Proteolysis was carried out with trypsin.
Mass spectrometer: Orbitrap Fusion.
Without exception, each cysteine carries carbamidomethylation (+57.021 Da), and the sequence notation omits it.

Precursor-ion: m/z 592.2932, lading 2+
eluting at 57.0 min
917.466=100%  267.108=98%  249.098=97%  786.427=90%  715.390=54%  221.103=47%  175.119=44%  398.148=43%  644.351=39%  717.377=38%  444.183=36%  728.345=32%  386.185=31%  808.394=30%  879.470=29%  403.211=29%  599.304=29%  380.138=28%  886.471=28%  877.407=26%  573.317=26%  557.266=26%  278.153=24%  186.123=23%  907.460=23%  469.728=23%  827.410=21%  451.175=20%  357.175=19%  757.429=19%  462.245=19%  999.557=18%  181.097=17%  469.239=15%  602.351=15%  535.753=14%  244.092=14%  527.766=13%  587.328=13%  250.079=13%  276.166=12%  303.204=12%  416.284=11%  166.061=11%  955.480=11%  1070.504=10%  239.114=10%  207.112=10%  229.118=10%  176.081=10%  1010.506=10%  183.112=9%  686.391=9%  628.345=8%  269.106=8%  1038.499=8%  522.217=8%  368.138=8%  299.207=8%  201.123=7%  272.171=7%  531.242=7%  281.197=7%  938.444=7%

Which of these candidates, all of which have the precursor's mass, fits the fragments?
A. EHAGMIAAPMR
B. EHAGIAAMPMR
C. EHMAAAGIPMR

EHMAAAGIPMR, choice C. Count of matched b and y ions: 5 for A, 5 for B and 10 for C.

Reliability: 90%
Peak identities:
y1 175.119
a2 239.114
b2-H2O 249.098
b2 267.108
int(HM) 269.106
b3-H2O 380.138
y3-NH3 386.185
b3 398.148
y3 403.211
b4-H2O 451.175
y10++ 527.766
y5 573.317
y6 644.351
y7 715.390
y8 786.427
y9 917.466